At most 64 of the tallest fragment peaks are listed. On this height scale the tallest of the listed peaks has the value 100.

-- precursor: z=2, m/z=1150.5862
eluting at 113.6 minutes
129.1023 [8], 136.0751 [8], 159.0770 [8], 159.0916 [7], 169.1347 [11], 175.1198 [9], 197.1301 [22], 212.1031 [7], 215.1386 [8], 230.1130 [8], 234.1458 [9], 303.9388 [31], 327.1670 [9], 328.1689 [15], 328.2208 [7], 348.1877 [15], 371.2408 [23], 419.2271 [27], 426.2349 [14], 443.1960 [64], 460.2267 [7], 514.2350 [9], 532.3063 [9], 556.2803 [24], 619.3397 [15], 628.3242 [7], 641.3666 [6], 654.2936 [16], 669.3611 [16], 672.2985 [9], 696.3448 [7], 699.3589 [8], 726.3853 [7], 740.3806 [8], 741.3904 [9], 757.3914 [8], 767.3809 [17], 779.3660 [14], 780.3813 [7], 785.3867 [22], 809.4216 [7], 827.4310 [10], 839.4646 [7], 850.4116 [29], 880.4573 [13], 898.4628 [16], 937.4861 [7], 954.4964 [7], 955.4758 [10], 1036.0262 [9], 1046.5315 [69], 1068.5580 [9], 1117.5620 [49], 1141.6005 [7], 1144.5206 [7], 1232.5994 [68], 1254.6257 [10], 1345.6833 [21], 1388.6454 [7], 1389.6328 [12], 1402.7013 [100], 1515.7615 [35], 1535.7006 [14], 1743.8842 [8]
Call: SAAPVMDLLGLDAPVAC(+57.02)SIANSK, 0.99
Modifications: carbamidomethylation on C17 | Theoretical neutral mass: 2299.1552 Da | Error: +1.1 ppm | Cleavages seen: 19 of 22 | From protein: Stromal membrane-associated protein 2 (Smap2, Q7TN29) | Organism: Mus musculus | Measured neutral mass: 2299.158 Da
Peak assignments:
129.1023 y1-H2O
159.0770 b2
169.1347 PV-CO internal
197.1301 PV internal
212.1031 b3-H2O
230.1130 b3
234.1458 y2
327.1670 b4
328.1689 PVM internal
348.1877 y3
419.2271 y4
426.2349 b5
443.1960 PVMD internal
532.3063 y5
556.2803 PVMDL internal
619.3397 y6
654.2936 b7-H2O
669.3611 PVMDLL internal
672.2985 b7
757.3914 a8
767.3809 b8-H2O
779.3660 y7
785.3867 b8
850.4116 y8
880.4573 b9-H2O
898.4628 b9
937.4861 b10-H2O
955.4758 b10
1036.0262 y20(2+)
1046.5315 y10
1068.5580 b11
1117.5620 y11
1141.6005 p-H2O(2+)
1232.5994 y12
1254.6257 b13
1345.6833 y13
1402.7013 y14
1515.7615 y15
1743.8842 y17

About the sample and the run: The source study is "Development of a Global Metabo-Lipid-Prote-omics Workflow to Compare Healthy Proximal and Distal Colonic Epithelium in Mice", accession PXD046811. The sample material stems from Mus musculus. Experimental condition: genotype: wild type; health: healthy. The protease here was trypsin. MS instrument: Q Exactive HF-X | fragmentation: HCD.